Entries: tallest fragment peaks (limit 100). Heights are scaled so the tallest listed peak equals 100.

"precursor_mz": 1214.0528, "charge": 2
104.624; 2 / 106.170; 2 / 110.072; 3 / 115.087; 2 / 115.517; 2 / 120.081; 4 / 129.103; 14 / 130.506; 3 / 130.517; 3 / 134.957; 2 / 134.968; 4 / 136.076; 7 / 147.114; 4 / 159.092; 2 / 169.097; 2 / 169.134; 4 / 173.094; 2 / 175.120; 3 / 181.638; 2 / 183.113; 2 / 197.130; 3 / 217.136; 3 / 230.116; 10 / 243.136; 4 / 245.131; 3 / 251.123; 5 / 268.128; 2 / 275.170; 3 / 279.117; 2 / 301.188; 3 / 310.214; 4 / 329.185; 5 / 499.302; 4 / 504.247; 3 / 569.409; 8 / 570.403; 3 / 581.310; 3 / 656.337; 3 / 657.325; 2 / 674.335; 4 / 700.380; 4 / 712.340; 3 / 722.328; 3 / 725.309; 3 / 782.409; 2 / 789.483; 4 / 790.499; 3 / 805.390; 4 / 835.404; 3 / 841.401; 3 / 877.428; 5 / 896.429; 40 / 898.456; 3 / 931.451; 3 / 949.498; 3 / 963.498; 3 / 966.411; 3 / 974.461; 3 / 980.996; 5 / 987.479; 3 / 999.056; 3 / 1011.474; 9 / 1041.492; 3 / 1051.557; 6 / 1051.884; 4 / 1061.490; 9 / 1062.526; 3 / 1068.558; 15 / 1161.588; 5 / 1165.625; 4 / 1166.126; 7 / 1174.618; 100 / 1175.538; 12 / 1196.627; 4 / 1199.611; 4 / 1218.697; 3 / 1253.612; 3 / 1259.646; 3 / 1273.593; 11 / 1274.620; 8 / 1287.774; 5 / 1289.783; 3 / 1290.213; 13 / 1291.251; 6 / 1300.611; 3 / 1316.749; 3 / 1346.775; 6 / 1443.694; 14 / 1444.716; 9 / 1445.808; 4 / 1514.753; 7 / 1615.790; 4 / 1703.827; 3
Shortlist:
- MFSDPFSTAGLVYDPSMTTGFR, high
PTMs: none | Explained intensity: 22% | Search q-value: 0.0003 | Precursor neutral mass: 2426.091 Da | Residues whose order the peaks leave open: M1-F2, S3-F6, G10-L11, P15-S16, T18-F21
Fragment assignments:
175.120: y1 +R
581.310: y5
712.340: y6 +M
896.429: y8 +PS
1011.474: y9 +D
1273.593: y11 +VY
1443.694: y13 +GL
1514.753: y14 +A
1615.790: y15 +T
279.117: b2 +MF
725.309: b6
1253.612: b12
966.411: b9-H2O
251.123: a2
504.247: PFSTA internal
120.081: F immonium
136.076: Y immonium
Another precursor seems to contribute: TAGVPVLPGREESIESEEEAIEVADEIGYPVIIK, 3+, precursor 1213.63. Ions: y1 147.114, b2 173.094, b3 230.116, b4 329.185, y5 569.409, y12 1316.749

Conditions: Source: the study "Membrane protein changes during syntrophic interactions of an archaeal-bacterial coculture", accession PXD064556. The study's record names Nitratidesulfovibrio vulgaris str. Hildenborough and Methanococcus maripaludis S2. Sample conditions: treatment: monoculture; material: whole cells; medium: CCMA medium, anaerobic, 37 °C; time: stationary phase. Proteolytic enzyme: trypsin. Fragmentation by HCD; spectra measured on Orbitrap Exploris 480.